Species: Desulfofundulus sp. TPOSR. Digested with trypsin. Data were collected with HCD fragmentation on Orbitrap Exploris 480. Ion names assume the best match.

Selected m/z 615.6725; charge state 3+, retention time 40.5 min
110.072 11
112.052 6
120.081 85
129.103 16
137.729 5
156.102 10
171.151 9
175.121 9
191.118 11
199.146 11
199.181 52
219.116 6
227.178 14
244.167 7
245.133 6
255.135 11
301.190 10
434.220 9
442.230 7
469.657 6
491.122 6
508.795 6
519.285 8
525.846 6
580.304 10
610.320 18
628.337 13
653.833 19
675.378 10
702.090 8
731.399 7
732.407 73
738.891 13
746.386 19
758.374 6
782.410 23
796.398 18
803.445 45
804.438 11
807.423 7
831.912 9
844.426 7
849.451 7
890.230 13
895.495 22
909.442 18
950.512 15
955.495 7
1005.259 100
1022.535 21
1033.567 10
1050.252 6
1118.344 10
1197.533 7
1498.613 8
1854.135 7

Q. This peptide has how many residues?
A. A total of 20 residues.

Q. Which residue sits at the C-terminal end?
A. The residue is lysine (K).

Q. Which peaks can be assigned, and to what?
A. immonium F at 120.081 | y8 at 732.407 | y9 at 803.445 | b9 at 782.410 | b10 at 895.495 | b7-H2O at 610.320 | y1-H2O at 129.103 | y10 at 950.512 | b7 at 628.337 | y7 at 675.378 | y3 at 301.190 | y5 at 519.285 | y2 at 244.167 | b5 at 442.230

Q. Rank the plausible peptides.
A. SPGVTSVPGIFAGGVFAGPK, probability 99%

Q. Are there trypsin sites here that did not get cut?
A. It has none.

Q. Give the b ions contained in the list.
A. b5, b7, b9 and b10.

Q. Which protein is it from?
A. NADPH-dependent glutamate synthase beta chain (SAMN02745219_00786, A0A1M6CWT1, Desulfofundulus thermosubterraneus), residues 859 to 878.

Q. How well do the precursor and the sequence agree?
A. Calculation gives m/z 615.6684, hence an error of +6.7 ppm.